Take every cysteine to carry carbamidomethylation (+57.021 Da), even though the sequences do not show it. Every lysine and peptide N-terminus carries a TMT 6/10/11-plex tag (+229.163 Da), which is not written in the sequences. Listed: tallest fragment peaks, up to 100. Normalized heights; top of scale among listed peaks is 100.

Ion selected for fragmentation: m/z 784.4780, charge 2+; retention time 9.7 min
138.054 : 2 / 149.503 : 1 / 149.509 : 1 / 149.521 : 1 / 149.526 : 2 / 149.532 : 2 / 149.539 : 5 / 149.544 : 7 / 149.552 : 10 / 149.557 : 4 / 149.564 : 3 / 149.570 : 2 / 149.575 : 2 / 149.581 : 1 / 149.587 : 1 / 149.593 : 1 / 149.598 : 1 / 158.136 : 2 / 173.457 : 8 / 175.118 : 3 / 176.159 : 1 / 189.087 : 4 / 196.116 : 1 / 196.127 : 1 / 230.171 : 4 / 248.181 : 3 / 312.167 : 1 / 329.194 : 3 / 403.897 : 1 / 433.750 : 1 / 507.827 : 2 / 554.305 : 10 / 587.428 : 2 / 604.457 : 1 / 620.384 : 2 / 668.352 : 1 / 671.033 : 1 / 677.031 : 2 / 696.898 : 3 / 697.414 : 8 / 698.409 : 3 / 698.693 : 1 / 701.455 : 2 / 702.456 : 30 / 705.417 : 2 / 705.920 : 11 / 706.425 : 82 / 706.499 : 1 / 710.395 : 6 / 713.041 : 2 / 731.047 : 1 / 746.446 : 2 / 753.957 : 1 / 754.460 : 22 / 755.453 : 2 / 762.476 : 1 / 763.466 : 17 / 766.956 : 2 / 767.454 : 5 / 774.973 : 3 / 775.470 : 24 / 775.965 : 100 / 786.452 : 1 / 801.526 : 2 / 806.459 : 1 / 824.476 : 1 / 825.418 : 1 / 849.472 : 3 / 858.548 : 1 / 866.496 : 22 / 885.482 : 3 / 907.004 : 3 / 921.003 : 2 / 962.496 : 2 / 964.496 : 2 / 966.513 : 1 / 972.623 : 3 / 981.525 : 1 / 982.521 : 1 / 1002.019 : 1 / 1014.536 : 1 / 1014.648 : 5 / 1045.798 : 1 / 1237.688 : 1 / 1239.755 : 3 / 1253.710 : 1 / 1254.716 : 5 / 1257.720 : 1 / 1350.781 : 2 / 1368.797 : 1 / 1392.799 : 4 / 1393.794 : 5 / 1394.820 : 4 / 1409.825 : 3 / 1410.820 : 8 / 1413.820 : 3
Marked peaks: {"175.12": "y1", "329.19": "y3", "554.31": "y5", "866.50": "y8", "433.75": "y8^2+", "981.53": "y9", "587.43": "b1", "702.46": "b2", "801.53": "b3", "858.55": "b4", "1014.65": "b5", "507.83": "b5^2+", "1239.76": "b7", "620.38": "b7^2+", "697.41": "b9^2+", "312.17": "y3-NH3", "849.47": "y8-NH3", "964.50": "y9-NH3", "775.47": "precursor-H2O^2+", "775.97": "precursor-NH3^2+", "230.17": "whole tag", "982.52": "y9 iso1"}
ID: KDVGRPQPGR - 0.99
Precursor error: +3.5 ppm
Backbone bonds with an ion: 7 of 9
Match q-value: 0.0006
Neutral mass: 1566.941 Da

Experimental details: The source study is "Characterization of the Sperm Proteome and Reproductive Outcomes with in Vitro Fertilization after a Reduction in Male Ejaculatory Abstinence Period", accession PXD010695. Derived from Homo sapiens. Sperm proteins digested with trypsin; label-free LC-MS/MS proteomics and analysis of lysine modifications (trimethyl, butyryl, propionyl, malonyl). Experimental condition: material: sperm from semen; clinical group: normal. Proteolysis was carried out with trypsin. Instrument = Orbitrap Fusion; fragmentation = HCD.